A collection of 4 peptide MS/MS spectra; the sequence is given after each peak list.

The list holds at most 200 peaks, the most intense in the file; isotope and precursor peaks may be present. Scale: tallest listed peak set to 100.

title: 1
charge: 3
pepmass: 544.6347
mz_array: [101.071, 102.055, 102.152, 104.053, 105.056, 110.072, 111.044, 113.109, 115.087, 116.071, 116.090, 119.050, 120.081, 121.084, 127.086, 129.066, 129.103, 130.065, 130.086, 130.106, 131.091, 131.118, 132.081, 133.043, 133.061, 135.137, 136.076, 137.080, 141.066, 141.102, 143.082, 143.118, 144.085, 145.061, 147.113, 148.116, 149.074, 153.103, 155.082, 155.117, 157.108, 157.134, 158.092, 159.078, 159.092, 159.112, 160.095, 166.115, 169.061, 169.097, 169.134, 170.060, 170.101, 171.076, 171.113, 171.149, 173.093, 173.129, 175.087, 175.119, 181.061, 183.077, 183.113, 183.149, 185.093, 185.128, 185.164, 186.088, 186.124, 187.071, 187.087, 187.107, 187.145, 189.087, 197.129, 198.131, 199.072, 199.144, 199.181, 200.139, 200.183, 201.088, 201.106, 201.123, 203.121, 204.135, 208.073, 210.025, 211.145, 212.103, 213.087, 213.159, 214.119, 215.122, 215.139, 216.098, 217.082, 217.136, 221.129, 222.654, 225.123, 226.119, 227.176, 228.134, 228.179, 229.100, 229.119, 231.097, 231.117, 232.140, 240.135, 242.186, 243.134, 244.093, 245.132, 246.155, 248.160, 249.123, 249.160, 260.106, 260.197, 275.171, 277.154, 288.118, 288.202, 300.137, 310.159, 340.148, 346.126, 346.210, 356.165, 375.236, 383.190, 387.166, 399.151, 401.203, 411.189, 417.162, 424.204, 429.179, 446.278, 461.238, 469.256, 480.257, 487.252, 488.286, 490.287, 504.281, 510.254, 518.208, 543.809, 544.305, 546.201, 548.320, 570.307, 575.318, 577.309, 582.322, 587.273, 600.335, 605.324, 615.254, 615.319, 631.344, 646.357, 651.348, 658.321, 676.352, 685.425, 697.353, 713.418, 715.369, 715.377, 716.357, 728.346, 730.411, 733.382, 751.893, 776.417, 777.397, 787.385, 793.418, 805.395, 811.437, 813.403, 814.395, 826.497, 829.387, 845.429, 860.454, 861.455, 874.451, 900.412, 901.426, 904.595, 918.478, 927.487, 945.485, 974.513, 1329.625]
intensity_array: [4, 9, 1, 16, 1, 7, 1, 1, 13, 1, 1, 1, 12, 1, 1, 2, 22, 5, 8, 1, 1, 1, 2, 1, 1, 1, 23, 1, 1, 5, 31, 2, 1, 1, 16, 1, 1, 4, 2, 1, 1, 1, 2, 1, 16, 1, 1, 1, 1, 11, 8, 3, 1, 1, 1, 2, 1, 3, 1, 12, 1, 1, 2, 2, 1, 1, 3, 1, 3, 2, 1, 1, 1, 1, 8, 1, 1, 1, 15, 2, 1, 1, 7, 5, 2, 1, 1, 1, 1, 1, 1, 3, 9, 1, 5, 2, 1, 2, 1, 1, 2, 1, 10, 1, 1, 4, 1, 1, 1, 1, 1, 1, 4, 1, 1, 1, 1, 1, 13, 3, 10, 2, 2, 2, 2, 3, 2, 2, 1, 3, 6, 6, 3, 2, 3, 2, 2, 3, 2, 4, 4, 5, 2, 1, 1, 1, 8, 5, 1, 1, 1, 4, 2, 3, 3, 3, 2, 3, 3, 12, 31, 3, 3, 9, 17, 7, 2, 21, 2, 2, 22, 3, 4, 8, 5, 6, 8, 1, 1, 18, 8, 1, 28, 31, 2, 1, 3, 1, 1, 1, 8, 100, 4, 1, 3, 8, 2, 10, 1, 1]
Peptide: AKAESLLIEADTELK via the M+1 peak, 0.99
PTMs: none
Calculated monoisotopic mass: 1629.8825 Da
Residues the ladder does not order: A1-K2, A3-S5, A10-D11, T12-E13
Labelled peaks: 805.395 = y7, 129.103 = y1-H2O, 713.418 = b7, 676.352 = y6, 147.113 = y1, 600.335 = b6, 260.197 = y2, 102.055 = immonium E, 918.478 = y8, 130.086 = y1-NH3, 490.287 = y4, 787.385 = y7-H2O, 544.305 = prec³⁺, 582.322 = b6-H2O, 826.497 = b8, 383.190 = b4-NH3, 417.162 = internal EADT, 183.113 = b2-NH3, 401.203 = internal AESL, 200.139 = b2, 685.425 = a7, 288.118 = internal AES, 346.126 = internal DTE, 148.116 = y1 M+1, 242.186 = y2-H2O, 487.252 = b5, 130.106 = y1-H2O M+1, 131.091 = y1-NH3 M+1, 127.086 = b3-H2O²⁺

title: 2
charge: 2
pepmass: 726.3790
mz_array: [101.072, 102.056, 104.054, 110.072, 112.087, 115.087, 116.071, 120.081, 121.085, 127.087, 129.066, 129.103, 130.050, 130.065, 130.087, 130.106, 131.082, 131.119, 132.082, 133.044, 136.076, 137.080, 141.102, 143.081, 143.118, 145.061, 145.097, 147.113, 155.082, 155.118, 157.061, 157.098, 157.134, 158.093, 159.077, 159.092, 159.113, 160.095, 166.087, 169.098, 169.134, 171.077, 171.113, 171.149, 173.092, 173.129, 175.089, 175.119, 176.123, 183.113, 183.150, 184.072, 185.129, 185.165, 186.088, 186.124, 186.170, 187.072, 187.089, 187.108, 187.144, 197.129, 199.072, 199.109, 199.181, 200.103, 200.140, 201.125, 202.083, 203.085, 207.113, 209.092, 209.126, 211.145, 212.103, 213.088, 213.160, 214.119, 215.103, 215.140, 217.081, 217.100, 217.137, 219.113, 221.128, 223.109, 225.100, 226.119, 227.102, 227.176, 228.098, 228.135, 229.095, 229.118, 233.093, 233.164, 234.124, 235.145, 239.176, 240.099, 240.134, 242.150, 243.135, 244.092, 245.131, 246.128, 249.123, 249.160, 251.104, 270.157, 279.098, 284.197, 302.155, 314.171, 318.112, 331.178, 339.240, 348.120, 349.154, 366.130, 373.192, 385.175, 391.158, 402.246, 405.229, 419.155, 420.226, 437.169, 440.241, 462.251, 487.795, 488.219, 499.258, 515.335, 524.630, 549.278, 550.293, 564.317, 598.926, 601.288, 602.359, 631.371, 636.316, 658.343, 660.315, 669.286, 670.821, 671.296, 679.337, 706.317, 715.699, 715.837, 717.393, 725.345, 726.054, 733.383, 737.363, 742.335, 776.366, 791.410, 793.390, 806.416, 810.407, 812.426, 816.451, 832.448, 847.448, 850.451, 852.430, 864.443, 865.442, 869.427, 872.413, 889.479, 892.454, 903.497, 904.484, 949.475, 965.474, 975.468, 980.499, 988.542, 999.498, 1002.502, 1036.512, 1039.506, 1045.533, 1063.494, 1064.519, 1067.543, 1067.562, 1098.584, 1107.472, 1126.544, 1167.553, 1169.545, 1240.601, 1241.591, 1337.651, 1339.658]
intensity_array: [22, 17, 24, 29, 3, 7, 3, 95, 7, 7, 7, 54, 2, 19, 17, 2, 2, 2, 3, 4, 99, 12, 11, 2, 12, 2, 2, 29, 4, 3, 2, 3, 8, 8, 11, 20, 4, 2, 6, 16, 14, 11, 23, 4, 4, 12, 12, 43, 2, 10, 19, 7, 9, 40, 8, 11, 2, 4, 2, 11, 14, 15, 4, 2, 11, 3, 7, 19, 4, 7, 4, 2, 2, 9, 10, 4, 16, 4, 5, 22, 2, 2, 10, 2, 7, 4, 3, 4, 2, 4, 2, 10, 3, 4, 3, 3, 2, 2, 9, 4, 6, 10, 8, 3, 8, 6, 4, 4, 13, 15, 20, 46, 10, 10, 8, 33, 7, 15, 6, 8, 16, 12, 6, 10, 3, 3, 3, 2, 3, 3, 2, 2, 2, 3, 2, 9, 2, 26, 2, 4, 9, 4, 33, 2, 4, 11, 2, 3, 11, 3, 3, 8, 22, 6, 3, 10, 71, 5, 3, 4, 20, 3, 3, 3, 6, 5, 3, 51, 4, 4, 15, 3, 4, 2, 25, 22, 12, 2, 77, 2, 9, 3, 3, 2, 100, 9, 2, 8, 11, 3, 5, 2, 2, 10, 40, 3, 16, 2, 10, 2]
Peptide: IGLMADLTSSGVMR via the M+1 peak, 0.90
PTMs: none
Calculated monoisotopic mass: 1449.7320 Da
Residues the ladder does not order: V12-M13
Labelled peaks: 1036.512 = y10, 965.474 = y9, 737.363 = y7, 850.451 = y8, 284.197 = b3, 175.119 = y1, 1167.553 = y11, 636.316 = y6, 104.054 = immonium M, 171.113 = b2, 373.192 = internal GLMA, 143.118 = a2, 1337.651 = y13, 302.155 = internal GLM, 549.278 = y5, 318.112 = internal MAD, 158.093 = y1-NH3, 405.229 = y3, 462.251 = y4, 112.087 = immonium R-NH3, 176.123 = y1 M+1

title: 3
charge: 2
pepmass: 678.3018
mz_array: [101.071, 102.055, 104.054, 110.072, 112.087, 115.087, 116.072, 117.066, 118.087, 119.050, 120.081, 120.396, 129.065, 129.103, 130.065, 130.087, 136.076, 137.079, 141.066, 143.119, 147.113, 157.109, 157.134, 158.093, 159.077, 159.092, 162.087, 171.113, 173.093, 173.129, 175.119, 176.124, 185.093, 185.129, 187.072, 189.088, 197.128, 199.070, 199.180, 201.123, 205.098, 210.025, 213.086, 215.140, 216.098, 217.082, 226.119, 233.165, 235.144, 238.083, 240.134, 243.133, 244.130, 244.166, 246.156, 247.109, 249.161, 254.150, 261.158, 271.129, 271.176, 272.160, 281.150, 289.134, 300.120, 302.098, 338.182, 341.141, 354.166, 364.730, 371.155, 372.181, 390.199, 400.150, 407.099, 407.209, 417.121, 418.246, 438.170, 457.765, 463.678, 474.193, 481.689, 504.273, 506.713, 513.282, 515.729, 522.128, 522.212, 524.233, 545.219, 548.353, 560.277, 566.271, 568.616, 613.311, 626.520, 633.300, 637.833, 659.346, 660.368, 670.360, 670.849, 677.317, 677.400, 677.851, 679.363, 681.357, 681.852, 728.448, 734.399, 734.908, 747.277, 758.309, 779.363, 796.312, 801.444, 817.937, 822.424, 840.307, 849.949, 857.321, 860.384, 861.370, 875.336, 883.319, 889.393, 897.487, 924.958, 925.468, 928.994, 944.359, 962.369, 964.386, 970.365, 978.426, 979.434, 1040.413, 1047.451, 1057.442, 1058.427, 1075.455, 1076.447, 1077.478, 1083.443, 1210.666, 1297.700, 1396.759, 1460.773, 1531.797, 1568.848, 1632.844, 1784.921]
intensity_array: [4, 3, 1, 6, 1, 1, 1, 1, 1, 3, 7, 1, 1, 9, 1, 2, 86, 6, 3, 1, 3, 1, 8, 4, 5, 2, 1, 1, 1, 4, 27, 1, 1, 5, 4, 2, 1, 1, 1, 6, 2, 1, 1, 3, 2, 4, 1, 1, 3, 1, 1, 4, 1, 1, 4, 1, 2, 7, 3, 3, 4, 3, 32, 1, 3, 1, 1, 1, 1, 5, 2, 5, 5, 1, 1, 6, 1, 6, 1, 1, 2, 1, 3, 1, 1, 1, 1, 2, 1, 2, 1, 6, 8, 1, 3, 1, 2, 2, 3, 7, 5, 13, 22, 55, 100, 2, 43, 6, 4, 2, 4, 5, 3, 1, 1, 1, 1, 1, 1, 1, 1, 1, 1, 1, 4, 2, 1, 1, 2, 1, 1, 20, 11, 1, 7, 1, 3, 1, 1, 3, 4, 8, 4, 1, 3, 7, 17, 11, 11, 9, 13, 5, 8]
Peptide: ADDDKDSQSLYV, 0.99
PTMs: none
Calculated monoisotopic mass: 1354.5889 Da
Residues the ladder does not order: A1-D2, D6-S7
Labelled peaks: 136.076 = immonium Y, 281.150 = y2, 944.359 = b9-H2O, 962.369 = b9, 1075.455 = b10, 137.079 = immonium Y M+1, 159.077 = a2, 187.072 = b2, 875.336 = b8, 101.071 = immonium Q, 1058.427 = b10-NH3, 747.277 = b7, 481.689 = b9²⁺, 1057.442 = b10-H2O, 118.087 = y1, 417.121 = b4, 545.219 = b5, 857.321 = b8-H2O, 302.098 = b3, 438.170 = b8²⁺

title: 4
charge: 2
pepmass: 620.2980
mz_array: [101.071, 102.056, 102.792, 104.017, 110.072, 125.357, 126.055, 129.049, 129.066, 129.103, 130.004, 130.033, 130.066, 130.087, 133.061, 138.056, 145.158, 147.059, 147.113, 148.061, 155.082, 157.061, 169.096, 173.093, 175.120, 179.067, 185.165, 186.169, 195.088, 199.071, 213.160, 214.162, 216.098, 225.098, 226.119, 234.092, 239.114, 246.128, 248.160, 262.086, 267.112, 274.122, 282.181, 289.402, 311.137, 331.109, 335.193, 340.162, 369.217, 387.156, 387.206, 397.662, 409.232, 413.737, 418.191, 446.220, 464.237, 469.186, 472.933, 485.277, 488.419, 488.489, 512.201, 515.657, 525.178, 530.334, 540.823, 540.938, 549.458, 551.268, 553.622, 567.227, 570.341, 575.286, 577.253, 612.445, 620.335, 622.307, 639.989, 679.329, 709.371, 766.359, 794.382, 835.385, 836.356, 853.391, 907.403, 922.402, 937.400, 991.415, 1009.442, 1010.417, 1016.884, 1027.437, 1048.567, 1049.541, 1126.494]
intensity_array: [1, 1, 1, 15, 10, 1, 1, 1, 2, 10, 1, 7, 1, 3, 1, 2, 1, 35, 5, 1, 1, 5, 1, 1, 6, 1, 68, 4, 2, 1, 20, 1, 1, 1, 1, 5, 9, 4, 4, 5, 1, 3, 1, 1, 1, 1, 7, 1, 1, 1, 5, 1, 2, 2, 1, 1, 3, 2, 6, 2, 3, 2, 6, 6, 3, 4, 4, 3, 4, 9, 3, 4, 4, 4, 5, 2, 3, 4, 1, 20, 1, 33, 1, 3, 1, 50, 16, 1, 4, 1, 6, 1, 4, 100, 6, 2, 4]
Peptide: IVC[Propionamide]SSGASESTK, 0.90
PTMs: propionamide on C3
Calculated monoisotopic mass: 1238.5813 Da
Residues the ladder does not order: I1-V2
Labelled peaks: 1027.437 = y10, 185.165 = a2, 853.391 = y9, 766.359 = y8, 679.329 = y7, 213.160 = b2, 129.103 = y1-H2O, 551.268 = y5, 335.193 = y3, 262.086 = internal C[Propionamide]S, 387.206 = b3, 234.092 = internal C[Propionamide]S-CO, 147.113 = y1, 186.169 = a2 M+1, 248.160 = y2, 246.128 = internal VC[Propionamide]-CO, 622.307 = y6, 835.385 = y9-H2O, 274.122 = internal VC[Propionamide], 130.087 = y1-NH3, 464.237 = y4, 129.066 = internal GA, 102.056 = immonium E, 214.162 = b2 M+1, 1010.417 = y10-NH3, 836.356 = y9-NH3, 418.191 = y9-H2O²⁺, 101.071 = internal GA-CO, 216.098 = internal SGA

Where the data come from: Sampled organism(s): Trypanosoma brucei. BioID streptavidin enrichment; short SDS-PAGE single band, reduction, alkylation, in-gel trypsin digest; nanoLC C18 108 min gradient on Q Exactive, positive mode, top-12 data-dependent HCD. Enzyme used for proteolysis: trypsin. The mass spectrometer used for acquisition was Q Exactive. Multiply charged fragments may be listed at their singly charged m/z, since the data were charge-deconvoluted.